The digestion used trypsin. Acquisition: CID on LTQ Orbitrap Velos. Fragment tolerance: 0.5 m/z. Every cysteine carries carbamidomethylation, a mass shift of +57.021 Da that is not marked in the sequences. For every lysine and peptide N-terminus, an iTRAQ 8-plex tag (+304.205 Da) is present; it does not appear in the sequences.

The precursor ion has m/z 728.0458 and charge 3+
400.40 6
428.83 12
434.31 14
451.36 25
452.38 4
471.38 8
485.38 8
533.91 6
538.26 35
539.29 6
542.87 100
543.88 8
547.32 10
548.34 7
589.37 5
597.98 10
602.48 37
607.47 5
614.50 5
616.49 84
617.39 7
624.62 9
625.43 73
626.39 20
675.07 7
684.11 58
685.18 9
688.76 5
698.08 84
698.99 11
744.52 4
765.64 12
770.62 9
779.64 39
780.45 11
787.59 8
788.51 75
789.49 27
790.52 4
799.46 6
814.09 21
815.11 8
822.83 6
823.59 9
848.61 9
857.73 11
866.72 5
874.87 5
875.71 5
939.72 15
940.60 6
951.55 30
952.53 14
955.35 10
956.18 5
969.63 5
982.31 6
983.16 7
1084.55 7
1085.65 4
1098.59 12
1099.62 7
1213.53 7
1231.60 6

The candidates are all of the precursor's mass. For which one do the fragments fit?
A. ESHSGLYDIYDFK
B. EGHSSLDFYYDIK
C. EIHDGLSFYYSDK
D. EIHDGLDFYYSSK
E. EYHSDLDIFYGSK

EIHDGLDFYYSSK, candidate D.

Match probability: 99%
Annotated peaks:
ion	m/z
y1	451.36
y2	538.26
y3	625.43
y4	788.51
y5	951.55
y6	1098.59
b1	434.31
b2	547.32
b4	799.46
b4^2	400.40
b5^2	428.83
b6	969.63
b6^2	485.38
b7	1084.55
b7^2	542.87
b8	1231.60
b8^2	616.49
b9^2	698.08
b10^2	779.64
b11-H2O^2	814.09
b12-H2O^2	857.73
y1 isotope	452.38
y2 isotope	539.29
y3 isotope	626.39
y4 isotope	789.49
y5 isotope	952.53
b7 isotope	1085.65
y6 isotope	1099.62